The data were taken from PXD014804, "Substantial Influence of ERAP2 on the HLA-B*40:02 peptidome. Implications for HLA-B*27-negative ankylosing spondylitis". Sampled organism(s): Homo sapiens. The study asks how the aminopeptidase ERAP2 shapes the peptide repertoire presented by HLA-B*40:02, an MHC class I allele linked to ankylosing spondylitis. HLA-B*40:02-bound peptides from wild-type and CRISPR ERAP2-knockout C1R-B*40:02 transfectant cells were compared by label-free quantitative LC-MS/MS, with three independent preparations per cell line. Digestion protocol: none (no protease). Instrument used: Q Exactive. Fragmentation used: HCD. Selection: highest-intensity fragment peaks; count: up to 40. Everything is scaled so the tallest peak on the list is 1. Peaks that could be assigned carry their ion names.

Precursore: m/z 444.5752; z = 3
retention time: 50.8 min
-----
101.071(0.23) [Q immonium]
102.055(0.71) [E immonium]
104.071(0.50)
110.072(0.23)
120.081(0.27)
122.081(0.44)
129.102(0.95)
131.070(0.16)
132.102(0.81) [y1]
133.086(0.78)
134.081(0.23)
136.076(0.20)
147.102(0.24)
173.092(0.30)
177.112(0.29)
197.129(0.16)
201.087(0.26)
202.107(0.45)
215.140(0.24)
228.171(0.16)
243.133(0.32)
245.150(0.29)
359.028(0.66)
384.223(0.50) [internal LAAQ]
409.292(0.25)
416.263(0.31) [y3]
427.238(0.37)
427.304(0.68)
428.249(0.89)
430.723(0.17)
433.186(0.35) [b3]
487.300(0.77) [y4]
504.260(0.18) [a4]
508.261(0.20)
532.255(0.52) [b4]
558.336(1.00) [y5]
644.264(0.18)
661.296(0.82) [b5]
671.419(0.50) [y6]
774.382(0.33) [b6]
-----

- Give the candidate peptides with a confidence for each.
  REM(ox)VELAAQRL - 99%